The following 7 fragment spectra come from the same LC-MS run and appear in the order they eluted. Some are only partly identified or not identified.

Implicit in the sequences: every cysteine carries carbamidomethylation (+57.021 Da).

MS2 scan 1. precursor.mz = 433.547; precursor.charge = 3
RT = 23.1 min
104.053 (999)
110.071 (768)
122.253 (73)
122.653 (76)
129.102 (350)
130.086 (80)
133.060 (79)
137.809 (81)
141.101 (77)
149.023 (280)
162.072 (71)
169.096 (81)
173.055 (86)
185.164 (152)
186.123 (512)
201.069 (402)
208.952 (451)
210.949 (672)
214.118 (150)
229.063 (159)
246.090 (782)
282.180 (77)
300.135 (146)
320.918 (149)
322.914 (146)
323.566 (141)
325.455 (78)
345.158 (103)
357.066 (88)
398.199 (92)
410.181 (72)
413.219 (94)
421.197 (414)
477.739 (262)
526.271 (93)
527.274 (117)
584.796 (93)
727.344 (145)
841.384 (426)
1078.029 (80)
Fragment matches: immonium M at 104.053; immonium H at 110.071; y1-H2O at 129.102; y1-NH3 at 130.086; int. NV-CO at 186.123; int. NV at 214.118; b2-NH3 at 229.063; b2 at 246.090; b3 at 345.158; y9++ at 421.197; y10++ at 477.739; y5 at 526.271; y11++ at 527.274; y8 at 727.344; y9 at 841.384
Candidate: MNVINGGSHAGNK
Confidence: strong
Mods: none

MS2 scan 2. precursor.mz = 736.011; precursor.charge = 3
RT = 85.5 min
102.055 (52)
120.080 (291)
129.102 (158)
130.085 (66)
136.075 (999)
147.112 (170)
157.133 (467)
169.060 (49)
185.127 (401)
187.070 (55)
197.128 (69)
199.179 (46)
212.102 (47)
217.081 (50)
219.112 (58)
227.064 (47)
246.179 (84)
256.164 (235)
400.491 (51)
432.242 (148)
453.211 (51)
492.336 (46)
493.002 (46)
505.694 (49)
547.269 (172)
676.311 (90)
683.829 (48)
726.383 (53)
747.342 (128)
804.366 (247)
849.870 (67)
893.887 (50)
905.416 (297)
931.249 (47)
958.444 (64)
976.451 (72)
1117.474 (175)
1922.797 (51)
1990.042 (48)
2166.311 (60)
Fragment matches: immonium E at 102.055; immonium F at 120.080; y1-H2O at 129.102; y1-NH3 at 130.085; immonium Y at 136.075; y1 at 147.112; a2 at 157.133; int. GE-H2O at 169.060; b2 at 185.127; int. GE at 187.070; int. SE at 217.081; int. AF at 219.112; y2 at 246.179; b3 at 256.164; y4 at 432.242; y9++ at 453.211; y5 at 547.269; y6 at 676.311; y7 at 747.342; y8 at 804.366; y16-H2O++ at 849.870; y17-NH3++ at 893.887; y9 at 905.416; y10-H2O at 958.444; y10 at 976.451; b10 at 1117.474
Candidate: AIAFSEN(+0.98)GYYLATGAEDGEVK
Confidence: strong
Mods: deamidation on N7; Species: Brugia malayi

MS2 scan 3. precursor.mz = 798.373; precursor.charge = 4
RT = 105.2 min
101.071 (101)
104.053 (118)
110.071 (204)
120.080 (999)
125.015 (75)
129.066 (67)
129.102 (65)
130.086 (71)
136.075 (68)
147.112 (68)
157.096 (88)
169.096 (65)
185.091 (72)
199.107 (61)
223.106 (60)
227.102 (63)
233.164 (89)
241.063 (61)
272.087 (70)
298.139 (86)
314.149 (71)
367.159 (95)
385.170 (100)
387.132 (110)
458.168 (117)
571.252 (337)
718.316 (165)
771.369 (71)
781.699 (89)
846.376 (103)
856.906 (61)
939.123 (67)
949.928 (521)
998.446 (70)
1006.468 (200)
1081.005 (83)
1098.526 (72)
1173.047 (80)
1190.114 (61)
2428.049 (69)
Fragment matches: immonium Q at 101.071; immonium M at 104.053; immonium H at 110.071; immonium F at 120.080; y1-H2O at 129.102; y1-NH3 at 130.086; immonium Y at 136.075; y1 at 147.112; int. PS-CO at 157.096; int. PS at 185.091; int. PE-CO at 199.107; int. PE at 227.102; int. PEA at 298.139; b3 at 387.132; b4 at 458.168; b5 at 571.252; b6 at 718.316; y21+++ at 781.699; b7 at 846.376; y17++ at 949.928; y18++ at 1006.468
Candidate: CPEALFQPSFLGMESTGIHETTYNSIMK at M+2
Confidence: strong
Mods: only the fixed ones

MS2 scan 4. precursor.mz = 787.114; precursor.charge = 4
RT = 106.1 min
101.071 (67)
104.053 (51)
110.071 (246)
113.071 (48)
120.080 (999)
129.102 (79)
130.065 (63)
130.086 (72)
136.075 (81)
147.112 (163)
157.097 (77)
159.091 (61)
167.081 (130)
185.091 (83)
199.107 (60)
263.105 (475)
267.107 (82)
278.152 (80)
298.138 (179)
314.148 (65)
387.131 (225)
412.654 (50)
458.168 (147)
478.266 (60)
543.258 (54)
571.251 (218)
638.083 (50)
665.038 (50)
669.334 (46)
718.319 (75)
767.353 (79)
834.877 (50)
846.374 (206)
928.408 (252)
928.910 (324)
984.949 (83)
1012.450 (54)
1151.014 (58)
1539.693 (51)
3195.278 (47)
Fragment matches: immonium Q at 101.071; immonium M at 104.053; immonium H at 110.071; immonium F at 120.080; y1-H2O at 129.102; y1-NH3 at 130.086; immonium Y at 136.075; y1 at 147.112; int. PS-CO at 157.097; int. PS-H2O at 167.081; int. PS at 185.091; int. HE at 267.107; y2 at 278.152; int. PEA at 298.138; b3 at 387.131; b4 at 458.168; y4 at 478.266; a5 at 543.258; b5 at 571.251; b6 at 718.319; y21+++ at 767.353; b7 at 846.374; y17++ at 928.408; y17++ iso1 at 928.910; y18++ at 984.949; b9-H2O at 1012.450
Candidate: CPEALFQPSFLGMESAGIHESTYN(+0.98)SIMK
Confidence: moderate

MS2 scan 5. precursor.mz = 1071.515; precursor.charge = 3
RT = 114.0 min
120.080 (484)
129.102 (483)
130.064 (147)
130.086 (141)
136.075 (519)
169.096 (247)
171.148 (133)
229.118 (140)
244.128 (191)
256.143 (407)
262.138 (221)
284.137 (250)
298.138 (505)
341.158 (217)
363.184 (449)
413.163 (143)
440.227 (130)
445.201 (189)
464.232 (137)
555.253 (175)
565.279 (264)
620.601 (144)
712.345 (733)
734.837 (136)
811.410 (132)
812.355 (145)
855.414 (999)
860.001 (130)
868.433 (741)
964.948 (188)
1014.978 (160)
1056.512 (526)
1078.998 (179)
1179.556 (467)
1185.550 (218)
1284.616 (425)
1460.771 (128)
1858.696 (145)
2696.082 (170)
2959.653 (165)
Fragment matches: immonium F at 120.080; y1-H2O at 129.102; y1-NH3 at 130.086; immonium Y at 136.075; int. PA at 169.096; int. VE at 229.118; y2-H2O at 244.128; int. PW-CO at 256.143; y2 at 262.138; int. PW at 284.137; int. PAE at 298.138; int. PWG at 341.158; y3 at 363.184; int. DPAE at 413.163; int. PWGV at 440.227; b4 at 445.201; y4 at 464.232; int. PWGVD at 555.253; y5 at 565.279; y6 at 712.345; y7 at 811.410; b8 at 855.414; y8 at 868.433; b18++ at 964.948; y10 at 1056.512; b20++ at 1078.998; y22++ at 1179.556; y11 at 1185.550; y12 at 1284.616
Candidate: NSKDPAEIPWGVDGAEYVVESTGVFTTTDK
Confidence: strong
Mods: none

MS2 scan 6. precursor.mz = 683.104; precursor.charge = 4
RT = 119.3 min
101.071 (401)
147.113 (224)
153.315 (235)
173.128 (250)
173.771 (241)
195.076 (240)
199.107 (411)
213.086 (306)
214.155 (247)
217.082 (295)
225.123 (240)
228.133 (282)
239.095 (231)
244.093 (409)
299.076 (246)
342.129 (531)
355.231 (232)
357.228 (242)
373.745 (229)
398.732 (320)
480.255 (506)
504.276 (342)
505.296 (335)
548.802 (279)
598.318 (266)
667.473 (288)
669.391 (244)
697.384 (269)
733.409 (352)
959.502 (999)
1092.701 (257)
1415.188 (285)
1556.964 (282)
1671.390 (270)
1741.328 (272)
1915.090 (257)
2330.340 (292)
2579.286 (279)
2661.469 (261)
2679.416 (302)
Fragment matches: a1 at 101.071; y1 at 147.113; a2 at 214.155; b2-NH3 at 225.123; int. DPE at 342.129; b3 at 355.231; y9++ at 480.255; y5 at 505.296; b5 at 598.318; a6 at 669.391; b6 at 697.384; y7 at 733.409; y9 at 959.502
Candidate: QLIDQVVQTALSETQDPEDISATVK at M+1
Confidence: strong
Mods: none; Species: Brugia malayi

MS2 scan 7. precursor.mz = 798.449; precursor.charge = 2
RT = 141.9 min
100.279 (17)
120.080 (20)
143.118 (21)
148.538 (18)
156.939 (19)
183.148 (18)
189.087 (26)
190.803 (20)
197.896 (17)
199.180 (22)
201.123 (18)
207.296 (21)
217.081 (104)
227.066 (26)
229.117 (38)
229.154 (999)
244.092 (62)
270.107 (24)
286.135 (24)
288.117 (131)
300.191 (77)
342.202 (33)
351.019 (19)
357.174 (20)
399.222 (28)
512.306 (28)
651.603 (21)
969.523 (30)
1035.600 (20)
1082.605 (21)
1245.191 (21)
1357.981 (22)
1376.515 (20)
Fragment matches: a2 at 189.087; int. DL-CO at 201.123; b2 at 217.081; int. DL at 229.117; y2 at 229.154; int. QD at 244.092; b3-H2O at 270.107; b3 at 288.117; y3 at 300.191; int. DLL at 342.202; int. QDL at 357.174; int. LDVA at 399.222; b9 at 969.523; b10 at 1082.605
Candidate: SEAVQDLLLLDVAPL
Confidence: strong
Mods: none

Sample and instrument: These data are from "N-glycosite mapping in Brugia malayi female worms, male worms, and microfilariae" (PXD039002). This one is from Brugia malayi. The study maps N-linked glycosylation sites across the proteome of the filarial parasite Brugia malayi at three host stages: adult female worms, adult male worms and microfilariae. Tryptic peptides were deglycosylated with PNGase F in 18O water, either without enrichment (total) or after Fbs1-GYR enrichment of N-glycopeptides. Each stage sample was a pooled lysate analysed in technical triplicate. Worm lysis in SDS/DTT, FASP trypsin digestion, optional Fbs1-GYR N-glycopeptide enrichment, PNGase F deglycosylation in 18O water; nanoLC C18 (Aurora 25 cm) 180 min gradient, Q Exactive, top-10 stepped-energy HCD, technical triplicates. Recorded for this sample: material: whole worms; time: adult female; treatment: PNGase F deglycosylation in 18O water; extract: total tryptic peptides (no enrichment). Proteins were proteolysed with trypsin. Data were collected with HCD fragmentation on Q Exactive.